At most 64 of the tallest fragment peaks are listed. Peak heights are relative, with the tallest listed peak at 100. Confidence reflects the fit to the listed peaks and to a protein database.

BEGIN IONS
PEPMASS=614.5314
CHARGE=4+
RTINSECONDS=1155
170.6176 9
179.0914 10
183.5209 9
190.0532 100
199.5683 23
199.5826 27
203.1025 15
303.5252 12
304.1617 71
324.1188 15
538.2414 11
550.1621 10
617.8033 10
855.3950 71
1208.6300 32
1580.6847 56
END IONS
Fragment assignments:
b1	190.05
internal-TT	203.10
y2	304.16
y4-H2O	538.24
y7	855.40
y10	1208.63
What it could be:
1) (ac)-M(ox)TEDPEDNEKPKKPTTHDER (60%)
2) anything else (40%)

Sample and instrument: Material from Schistosoma mansoni was analysed. The sample: material: esophageal fragment; time: adult, 45 days after mouse infection. The digest was prepared with trypsin.